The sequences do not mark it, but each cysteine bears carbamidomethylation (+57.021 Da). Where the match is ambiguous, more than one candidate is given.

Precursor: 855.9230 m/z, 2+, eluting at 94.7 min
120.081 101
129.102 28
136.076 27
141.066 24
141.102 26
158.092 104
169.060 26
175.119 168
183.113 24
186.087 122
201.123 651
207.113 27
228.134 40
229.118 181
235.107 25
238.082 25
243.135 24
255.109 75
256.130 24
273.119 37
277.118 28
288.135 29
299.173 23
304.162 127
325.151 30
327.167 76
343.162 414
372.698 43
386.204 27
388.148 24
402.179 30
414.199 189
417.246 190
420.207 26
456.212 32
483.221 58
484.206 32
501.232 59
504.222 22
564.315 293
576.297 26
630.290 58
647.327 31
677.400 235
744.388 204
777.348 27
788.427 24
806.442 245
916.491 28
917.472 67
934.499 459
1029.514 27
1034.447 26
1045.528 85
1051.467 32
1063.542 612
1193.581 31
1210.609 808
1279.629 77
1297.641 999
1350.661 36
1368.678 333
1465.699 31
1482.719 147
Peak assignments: 175.119 [y1 +R] | 304.162 [y2 +E] | 417.246 [y3 +L] | 564.315 [y4 +F] | 677.400 [y5 +L] | 806.442 [y6 +E] | 934.499 [y7 +Q] | 1063.542 [y8 +E] | 1210.609 [y9 +F] | 1297.641 [y10 +S] | 1368.678 [y11 +A] | 1482.719 [y12 +N] | 229.118 [b2 +DI] | 343.162 [b3 +N] | 414.199 [b4 +A] | 501.232 [b5 +S] | 777.348 [b7 +FE] | 1034.447 [b9 +QE] | 158.092 [y1-NH3] | 788.427 [y6-H2O] | 916.491 [y7-H2O] | 917.472 [y7-NH3] | 1045.528 [y8-H2O] | 1193.581 [y9-NH3] | 1279.629 [y10-H2O] | 1350.661 [y11-H2O] | 1465.699 [y12-NH3] | 325.151 [b3-H2O] | 483.221 [b5-H2O] | 484.206 [b5-NH3] | 630.290 [b6-H2O] | 201.123 [a2] | 386.204 [a4] | 186.087 [int NA] | 207.113 [int SF-CO] | 228.134 [int IN] | 235.107 [int SF] | 243.135 [int EL] | 255.109 [int NAS-H2O] | 273.119 [int NAS] | 277.118 [int FE] | 299.173 [int INA] | 120.081 [F immonium]
Best candidate: DINASFEQELFLER [confident]
Modifications: none
Monoisotopic mass: 1709.8261 Da
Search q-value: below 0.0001
Neutral mass: 1709.831 Da
Stretches of unproven order: D1-I2

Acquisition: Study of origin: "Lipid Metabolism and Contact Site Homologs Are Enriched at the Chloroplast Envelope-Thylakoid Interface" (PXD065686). This one is from Lathyrus oleraceus. Conditions of this sample: material: chloroplast membrane fraction; extract: sucrose gradient membrane fraction, in-gel tryptic digest. Protease for the digest: trypsin. The peptides were measured on Orbitrap Eclipse.